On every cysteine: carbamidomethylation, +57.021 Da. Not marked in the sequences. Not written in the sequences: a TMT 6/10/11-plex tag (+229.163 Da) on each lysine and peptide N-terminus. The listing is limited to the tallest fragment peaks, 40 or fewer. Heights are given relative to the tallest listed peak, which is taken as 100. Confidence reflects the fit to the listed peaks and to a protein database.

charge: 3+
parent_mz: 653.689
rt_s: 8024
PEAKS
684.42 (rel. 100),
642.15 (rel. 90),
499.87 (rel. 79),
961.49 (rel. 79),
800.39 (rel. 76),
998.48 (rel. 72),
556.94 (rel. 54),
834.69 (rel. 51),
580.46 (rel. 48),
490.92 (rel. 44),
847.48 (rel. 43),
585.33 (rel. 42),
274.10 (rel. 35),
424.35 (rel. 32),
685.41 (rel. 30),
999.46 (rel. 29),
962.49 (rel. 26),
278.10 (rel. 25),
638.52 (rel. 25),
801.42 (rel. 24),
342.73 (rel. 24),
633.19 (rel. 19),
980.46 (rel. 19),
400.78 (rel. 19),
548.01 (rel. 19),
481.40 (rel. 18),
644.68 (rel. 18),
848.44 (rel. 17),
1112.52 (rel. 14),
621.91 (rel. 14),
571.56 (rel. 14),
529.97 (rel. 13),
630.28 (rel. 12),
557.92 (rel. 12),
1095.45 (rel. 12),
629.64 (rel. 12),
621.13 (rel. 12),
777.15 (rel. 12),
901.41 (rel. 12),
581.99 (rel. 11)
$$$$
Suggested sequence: NIQVYNPTPNSLDVR
Estimated confidence: very strong
Elemental formula: C83[13C]4H140N23[15N]O27 | Bond coverage: 7 of 14 | Source protein: Collagen alpha-1(XII) chain (Col12a1, Q60847) | Species: Mus musculus
Annotation: b4 684.42 | y9^2+ 499.87 | b6 961.49 | y7 800.39 | y9 998.48 | y10^2+ 556.94 | b13-18^2+ 834.69 | b8^2+ 580.46 | b5 847.48 | b3 585.33 | y2 274.10 | b5^2+ 424.35 | b4 isotope 685.41 | y9 isotope 999.46 | b6 isotope 962.49 | y11^2+ 638.52 | y7 isotope 801.42 | b4^2+ 342.73 | y9-18 980.46 | y7^2+ 400.78 | b6^2+ 481.40 | b5 isotope 848.44 | y10 1112.52 | b8-18^2+ 571.56 | b7^2+ 529.97 | b12-18^2+ 777.15 | y8 901.41

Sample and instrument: Material from Mus musculus was analysed. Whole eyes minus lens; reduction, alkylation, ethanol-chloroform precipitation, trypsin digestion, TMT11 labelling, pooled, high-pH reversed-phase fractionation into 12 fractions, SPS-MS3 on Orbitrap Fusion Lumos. Peptides were produced with trypsin as the protease. Note that the data were acquired on Orbitrap Fusion Lumos with CID fragmentation. Low-resolution MS/MS; allow 0.5 m/z on fragment masses.